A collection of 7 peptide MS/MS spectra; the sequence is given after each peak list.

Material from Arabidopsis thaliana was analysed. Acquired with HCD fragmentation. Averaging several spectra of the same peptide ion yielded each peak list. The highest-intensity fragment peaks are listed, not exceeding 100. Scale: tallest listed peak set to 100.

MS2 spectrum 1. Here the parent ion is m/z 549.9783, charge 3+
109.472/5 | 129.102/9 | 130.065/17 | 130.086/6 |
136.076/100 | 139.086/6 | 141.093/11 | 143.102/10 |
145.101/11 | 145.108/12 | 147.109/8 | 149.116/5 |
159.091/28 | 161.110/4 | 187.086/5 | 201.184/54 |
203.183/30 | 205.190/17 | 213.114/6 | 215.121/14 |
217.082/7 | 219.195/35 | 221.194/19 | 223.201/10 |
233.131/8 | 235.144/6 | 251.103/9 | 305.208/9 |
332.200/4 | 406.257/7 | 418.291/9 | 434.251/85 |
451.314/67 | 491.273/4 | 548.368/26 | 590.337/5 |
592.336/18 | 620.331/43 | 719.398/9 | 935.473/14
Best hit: (+304.21)-EWVTDYVK(+304.21) (0.99)
Cleavages seen: 5 of 7
Source protein: Lipoxygenase 2, chloroplastic (LOX2, P38418)
Labelled peaks: 451.314 is y1 | 434.251 is b1 | 620.331 is b2 | 719.398 is b3 | 935.473 is b5 | 406.257 is a1 | 592.336 is a2 | 217.082 is internal TD | 136.076 is immonium Y | 159.091 is immonium W | 305.208 is tag ion

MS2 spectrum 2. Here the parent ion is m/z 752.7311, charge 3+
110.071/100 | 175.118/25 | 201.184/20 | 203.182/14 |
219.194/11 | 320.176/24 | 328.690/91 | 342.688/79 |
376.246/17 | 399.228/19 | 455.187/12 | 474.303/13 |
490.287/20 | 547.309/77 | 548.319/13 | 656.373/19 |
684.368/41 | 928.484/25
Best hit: (+304.21)-ANGHIFNVGNPNNEVTVR (0.90)
Cleavages seen: 8 of 17
Labelled peaks: 175.118 is y1 | 474.303 is y4 | 928.484 is y8 | 376.246 is b1 | 490.287 is b2 | 547.309 is b3 | 684.368 is b4 | 342.688 is b4^2 | 399.228 is b5^2 | 656.373 is a4 | 455.187 is internal PNNE | 110.071 is immonium H | 548.319 is b3+i

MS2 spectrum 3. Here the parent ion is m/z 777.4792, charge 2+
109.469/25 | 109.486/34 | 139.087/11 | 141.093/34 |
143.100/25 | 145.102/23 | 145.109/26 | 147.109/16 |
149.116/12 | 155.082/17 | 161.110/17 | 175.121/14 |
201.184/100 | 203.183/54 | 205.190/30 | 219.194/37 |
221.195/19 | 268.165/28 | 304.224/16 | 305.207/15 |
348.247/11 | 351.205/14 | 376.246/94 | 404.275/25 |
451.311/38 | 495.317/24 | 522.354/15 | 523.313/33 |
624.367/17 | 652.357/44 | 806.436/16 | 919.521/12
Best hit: (+304.21)-AFEPGLLAK(+304.21) (0.99)
Cleavages seen: 7 of 8
Labelled peaks: 451.311 is y1 | 522.354 is y2 | 376.246 is b1 | 523.313 is b2 | 652.357 is b3 | 806.436 is b5 | 919.521 is b6 | 348.247 is a1 | 495.317 is a2 | 624.367 is a3 | 268.165 is internal PGL | 305.207 is tag ion

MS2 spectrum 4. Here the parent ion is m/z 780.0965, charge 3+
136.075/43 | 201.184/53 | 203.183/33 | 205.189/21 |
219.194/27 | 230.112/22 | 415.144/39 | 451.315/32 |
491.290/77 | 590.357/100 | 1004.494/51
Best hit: (+304.21)-WVPDSDVITQALEEK(+304.21) (0.90)
Cleavages seen: 4 of 14
Source protein: Glutathione S-transferase DHAR3, chloroplastic (DHAR3, Q8LE52)
Labelled peaks: 451.315 is y1 | 491.290 is b1 | 590.357 is b2 | 1004.494 is b6 | 230.112 is internal TQ | 415.144 is internal PDSD

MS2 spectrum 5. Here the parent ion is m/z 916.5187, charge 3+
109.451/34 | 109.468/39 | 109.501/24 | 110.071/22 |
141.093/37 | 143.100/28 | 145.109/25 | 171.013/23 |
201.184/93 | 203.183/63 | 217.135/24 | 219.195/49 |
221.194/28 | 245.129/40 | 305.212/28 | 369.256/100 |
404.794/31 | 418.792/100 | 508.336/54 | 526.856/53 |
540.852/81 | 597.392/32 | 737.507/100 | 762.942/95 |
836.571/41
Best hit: (+304.21)-K(+304.21)VPFISEDIALEC(+57.02)EGK(+304.21) (0.90)
Cleavages seen: 6 of 15
Source protein: Photosystem I reaction center subunit N, chloroplastic (PSAN, P49107)
Labelled peaks: 508.336 is y2 | 737.507 is b1 | 369.256 is b1^2 | 836.571 is b2 | 418.792 is b2^2 | 540.852 is b4^2 | 597.392 is b5^2 | 762.942 is b8^2 | 217.135 is internal PF-CO | 245.129 is internal PF | 305.212 is tag ion

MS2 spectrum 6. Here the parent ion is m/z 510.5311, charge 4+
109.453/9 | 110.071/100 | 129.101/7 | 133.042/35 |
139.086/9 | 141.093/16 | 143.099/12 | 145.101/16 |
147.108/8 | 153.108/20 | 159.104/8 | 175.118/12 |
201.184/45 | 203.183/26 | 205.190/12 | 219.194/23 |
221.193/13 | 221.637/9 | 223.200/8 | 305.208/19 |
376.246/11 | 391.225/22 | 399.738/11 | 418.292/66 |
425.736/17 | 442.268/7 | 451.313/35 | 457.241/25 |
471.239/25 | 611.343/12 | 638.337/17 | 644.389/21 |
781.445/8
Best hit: (+304.21)-IPEHC(+57.02)LGFGLC(+57.02)K(+304.21) (0.99)
Cleavages seen: 6 of 11
Labelled peaks: 451.313 is y1 | 611.343 is y2 | 418.292 is b1 | 644.389 is b3 | 781.445 is b4 | 391.225 is b4^2 | 471.239 is b5^2 | 110.071 is immonium H | 133.042 is immonium C(cam) | 305.208 is tag ion

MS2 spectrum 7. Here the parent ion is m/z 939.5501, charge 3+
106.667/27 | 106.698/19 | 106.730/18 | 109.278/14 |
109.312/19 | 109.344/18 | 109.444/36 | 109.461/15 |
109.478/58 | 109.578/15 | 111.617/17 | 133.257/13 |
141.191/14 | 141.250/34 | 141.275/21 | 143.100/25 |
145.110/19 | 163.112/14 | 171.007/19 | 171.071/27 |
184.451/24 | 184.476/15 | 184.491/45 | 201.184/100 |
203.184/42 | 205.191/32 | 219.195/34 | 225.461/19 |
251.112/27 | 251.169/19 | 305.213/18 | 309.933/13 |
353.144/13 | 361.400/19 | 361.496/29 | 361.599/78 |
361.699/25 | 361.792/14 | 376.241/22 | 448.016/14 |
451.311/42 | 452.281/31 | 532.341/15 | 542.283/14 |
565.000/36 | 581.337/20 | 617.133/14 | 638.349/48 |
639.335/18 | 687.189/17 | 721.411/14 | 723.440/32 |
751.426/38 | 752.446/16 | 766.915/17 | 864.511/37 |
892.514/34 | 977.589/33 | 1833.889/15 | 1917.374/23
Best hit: (+304.21)-FEGILLK(+304.21)PSMVTPGAESK(+304.21) (0.90)
Cleavages seen: 8 of 17
Source protein: Fructose-bisphosphate aldolase 2, chloroplastic (FBA2, Q944G9)
Labelled peaks: 451.311 is y1 | 892.514 is y6 | 452.281 is b1 | 581.337 is b2 | 638.349 is b3 | 751.426 is b4 | 864.511 is b5 | 977.589 is b6 | 721.411 is y4-NH3 | 723.440 is a4 | 305.213 is tag ion